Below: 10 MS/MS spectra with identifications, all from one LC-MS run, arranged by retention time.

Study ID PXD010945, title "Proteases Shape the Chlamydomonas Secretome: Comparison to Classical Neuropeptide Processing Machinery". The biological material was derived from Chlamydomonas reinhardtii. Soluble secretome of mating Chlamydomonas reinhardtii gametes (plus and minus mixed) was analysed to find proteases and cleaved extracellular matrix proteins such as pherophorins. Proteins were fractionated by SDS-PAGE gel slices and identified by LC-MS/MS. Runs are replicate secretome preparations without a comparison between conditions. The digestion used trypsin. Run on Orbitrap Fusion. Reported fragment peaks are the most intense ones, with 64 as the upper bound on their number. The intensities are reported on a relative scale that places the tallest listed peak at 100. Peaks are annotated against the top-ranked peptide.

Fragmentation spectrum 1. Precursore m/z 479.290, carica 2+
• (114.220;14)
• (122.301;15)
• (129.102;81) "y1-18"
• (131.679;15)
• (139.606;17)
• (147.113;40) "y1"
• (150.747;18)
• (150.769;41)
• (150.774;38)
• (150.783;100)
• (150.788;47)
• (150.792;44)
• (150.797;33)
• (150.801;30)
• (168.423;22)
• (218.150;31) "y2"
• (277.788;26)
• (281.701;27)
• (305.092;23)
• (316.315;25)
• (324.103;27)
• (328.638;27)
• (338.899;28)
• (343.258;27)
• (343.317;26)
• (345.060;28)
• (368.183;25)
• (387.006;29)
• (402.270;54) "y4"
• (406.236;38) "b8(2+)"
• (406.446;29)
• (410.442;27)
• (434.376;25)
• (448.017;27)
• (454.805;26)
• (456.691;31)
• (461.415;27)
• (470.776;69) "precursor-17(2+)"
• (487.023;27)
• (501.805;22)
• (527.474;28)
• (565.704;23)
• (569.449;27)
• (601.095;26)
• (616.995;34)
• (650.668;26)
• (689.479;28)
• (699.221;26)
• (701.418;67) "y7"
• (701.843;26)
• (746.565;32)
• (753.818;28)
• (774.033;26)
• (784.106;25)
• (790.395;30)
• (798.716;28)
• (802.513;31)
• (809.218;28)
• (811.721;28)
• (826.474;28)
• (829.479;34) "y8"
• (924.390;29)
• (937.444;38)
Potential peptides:
1. KQVAEIAAK	98%

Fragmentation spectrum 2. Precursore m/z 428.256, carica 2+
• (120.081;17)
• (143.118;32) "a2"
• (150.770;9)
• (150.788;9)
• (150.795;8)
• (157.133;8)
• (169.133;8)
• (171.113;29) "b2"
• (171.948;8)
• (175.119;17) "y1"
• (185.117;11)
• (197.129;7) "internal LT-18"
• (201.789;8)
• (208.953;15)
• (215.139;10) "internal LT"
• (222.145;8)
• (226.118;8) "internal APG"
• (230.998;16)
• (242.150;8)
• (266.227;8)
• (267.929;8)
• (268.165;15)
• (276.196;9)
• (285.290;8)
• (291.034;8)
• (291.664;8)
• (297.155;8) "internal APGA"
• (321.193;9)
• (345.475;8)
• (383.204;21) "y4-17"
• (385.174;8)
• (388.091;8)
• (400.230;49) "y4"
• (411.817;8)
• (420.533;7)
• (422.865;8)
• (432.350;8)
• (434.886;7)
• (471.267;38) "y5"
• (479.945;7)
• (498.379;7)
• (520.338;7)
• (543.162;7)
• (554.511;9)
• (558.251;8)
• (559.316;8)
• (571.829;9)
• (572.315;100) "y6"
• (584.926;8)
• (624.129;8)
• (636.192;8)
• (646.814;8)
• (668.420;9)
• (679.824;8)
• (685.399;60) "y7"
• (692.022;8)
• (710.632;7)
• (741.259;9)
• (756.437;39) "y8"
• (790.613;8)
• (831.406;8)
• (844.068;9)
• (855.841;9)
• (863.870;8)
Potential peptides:
1. VALTAPGAR	99%

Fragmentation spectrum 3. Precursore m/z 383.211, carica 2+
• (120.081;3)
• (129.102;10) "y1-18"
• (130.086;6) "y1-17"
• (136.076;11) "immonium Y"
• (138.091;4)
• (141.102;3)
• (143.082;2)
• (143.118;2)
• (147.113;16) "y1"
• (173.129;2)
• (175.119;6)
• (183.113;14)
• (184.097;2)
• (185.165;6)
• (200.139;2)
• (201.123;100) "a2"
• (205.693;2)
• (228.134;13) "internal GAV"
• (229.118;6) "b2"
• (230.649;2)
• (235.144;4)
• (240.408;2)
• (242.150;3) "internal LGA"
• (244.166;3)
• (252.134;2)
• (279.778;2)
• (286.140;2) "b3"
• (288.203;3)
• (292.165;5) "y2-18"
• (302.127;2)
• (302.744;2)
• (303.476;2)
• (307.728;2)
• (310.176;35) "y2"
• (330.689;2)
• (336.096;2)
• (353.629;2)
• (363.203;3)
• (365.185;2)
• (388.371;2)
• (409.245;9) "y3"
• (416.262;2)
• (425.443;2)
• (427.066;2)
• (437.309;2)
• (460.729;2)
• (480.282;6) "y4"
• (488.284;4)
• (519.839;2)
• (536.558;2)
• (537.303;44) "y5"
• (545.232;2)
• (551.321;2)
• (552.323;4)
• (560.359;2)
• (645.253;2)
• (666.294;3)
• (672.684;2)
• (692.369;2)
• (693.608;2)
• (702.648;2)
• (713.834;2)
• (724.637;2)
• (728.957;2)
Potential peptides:
1. DLGAVYK	99%

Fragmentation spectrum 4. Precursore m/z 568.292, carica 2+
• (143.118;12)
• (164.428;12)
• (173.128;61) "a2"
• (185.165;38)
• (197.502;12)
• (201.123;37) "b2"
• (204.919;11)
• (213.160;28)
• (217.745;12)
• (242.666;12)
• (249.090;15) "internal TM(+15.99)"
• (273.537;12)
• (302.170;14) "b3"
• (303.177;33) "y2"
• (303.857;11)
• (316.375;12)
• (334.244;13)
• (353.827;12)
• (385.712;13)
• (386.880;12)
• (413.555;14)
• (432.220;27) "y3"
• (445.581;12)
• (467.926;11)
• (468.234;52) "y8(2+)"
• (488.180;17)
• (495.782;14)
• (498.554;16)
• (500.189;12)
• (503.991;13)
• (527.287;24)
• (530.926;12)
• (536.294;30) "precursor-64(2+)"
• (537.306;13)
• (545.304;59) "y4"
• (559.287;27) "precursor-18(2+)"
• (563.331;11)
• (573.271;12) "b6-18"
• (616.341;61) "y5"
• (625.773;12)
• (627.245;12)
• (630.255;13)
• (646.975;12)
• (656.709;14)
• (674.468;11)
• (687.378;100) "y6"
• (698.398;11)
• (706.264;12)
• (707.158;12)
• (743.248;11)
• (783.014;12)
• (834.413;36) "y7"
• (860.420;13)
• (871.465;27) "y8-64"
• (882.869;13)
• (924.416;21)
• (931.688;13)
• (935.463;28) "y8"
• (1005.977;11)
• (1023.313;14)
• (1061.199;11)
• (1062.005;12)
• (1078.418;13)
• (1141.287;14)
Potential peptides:
1. SLTM(+15.99)AALEQR	99%

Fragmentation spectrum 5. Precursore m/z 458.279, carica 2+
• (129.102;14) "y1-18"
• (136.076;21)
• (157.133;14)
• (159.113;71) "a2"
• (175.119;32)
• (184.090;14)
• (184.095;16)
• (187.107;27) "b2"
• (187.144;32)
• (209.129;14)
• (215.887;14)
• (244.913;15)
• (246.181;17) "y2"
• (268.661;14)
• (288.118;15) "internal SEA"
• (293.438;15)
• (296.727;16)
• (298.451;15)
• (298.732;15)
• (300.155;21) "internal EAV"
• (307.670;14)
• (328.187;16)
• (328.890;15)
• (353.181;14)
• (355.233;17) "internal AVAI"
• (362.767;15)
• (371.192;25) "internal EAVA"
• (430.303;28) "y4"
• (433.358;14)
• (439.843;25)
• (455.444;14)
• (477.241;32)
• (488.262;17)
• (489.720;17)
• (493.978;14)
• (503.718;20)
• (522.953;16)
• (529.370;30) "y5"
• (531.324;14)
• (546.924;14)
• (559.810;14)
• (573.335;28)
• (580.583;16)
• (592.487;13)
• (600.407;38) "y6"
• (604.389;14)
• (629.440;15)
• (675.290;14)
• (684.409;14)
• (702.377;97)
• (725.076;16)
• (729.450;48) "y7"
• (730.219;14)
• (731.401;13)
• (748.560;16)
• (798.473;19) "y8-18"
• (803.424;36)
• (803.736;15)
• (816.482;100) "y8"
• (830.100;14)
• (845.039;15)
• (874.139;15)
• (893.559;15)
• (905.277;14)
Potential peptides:
1. VSEAVAIVK	99%

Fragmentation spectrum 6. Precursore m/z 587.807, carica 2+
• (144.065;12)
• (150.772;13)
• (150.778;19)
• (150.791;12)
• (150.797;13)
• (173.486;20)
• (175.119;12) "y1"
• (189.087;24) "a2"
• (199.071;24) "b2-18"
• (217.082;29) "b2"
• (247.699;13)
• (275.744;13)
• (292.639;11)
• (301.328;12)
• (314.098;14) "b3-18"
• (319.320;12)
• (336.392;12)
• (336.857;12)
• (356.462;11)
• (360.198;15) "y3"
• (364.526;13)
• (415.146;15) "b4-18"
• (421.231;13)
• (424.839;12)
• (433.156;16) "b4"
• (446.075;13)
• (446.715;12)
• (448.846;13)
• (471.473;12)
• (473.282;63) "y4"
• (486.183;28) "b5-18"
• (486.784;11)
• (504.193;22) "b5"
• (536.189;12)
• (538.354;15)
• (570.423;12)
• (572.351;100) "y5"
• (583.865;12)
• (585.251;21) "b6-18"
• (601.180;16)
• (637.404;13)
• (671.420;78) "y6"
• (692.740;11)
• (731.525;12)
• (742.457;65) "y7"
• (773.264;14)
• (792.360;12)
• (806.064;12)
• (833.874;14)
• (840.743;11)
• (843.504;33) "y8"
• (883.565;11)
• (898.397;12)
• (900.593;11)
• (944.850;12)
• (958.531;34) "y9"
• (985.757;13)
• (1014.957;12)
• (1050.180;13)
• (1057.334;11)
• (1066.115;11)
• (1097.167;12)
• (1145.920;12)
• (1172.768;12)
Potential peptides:
1. DTDTAVVLQGR	99%

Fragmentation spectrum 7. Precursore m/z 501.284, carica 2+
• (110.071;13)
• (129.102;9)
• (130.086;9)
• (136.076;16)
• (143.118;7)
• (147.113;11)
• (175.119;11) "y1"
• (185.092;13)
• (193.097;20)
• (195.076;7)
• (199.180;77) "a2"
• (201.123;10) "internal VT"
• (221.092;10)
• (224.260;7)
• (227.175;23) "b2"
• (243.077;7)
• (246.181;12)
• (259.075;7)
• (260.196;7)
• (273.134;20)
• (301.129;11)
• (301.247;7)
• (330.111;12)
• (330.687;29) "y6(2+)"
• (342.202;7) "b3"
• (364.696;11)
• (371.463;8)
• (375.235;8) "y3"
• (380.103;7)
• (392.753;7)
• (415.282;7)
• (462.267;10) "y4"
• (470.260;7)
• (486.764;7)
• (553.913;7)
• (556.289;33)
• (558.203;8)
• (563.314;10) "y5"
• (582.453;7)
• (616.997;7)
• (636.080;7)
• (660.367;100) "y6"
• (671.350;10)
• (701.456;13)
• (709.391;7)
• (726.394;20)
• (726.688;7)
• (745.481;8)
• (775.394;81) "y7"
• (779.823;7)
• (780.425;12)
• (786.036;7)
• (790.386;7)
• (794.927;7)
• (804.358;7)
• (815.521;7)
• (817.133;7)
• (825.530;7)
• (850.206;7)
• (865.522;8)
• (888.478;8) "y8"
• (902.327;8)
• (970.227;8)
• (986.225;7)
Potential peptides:
1. LIDPTSVTR	99%

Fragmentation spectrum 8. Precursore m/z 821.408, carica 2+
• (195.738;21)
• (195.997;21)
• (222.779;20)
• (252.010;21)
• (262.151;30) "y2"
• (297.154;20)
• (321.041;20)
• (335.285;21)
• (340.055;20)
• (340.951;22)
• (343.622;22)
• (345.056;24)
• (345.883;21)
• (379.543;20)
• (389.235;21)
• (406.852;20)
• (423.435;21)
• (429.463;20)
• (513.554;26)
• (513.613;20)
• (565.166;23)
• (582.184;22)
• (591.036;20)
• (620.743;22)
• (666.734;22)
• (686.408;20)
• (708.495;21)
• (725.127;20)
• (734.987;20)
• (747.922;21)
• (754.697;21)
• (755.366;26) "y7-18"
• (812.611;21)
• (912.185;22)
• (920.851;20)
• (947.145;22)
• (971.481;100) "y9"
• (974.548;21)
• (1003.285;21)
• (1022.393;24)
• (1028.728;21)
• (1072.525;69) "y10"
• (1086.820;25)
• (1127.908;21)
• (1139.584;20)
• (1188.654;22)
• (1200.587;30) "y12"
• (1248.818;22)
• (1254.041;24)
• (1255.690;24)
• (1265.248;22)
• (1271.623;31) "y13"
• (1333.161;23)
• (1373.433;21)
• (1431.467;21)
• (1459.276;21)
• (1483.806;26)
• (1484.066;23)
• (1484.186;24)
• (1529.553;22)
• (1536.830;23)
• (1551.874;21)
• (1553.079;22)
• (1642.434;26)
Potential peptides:
1. LGEAAGATPTPLDADSR	90%

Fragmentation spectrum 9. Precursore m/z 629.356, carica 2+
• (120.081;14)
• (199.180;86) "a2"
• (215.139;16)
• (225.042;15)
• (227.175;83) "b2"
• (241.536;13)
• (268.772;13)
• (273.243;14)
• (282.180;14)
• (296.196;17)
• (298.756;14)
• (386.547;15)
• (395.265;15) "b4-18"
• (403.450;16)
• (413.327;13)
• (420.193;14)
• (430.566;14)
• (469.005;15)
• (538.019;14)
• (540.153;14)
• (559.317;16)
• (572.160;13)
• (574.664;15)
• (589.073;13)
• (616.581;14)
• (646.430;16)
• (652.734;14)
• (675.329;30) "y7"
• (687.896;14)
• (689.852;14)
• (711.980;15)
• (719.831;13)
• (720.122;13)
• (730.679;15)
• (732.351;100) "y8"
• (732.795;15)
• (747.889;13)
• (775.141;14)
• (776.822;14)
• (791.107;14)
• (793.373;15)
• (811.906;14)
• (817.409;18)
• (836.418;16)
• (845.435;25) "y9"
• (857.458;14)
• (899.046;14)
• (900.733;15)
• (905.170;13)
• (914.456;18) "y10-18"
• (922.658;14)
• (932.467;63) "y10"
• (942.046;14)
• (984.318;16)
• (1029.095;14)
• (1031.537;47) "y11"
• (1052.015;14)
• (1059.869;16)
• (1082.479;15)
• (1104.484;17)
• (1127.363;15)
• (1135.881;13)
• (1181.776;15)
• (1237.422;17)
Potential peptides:
1. LLVSLGGPSDTAK	90%

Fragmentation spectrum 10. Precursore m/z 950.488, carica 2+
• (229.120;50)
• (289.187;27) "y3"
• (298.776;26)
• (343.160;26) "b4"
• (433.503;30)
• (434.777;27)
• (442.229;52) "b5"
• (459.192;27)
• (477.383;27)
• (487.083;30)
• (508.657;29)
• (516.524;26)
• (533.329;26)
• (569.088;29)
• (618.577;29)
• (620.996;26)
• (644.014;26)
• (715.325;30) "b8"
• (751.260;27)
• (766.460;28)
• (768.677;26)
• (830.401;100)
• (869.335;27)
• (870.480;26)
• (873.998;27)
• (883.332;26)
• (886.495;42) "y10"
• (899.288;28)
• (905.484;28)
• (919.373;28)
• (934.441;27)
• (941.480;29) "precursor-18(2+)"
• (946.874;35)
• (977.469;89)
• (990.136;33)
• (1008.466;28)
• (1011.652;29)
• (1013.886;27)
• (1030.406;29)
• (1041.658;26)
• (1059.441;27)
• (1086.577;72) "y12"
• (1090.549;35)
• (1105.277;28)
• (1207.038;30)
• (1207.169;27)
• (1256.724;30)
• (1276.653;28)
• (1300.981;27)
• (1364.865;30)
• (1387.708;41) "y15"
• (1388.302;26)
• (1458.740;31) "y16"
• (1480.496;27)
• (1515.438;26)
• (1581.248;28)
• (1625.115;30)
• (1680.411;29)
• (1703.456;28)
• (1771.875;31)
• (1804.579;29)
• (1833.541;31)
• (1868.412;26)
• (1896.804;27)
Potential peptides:
1. AAAEVASDVAEAVADAAVAAK	90%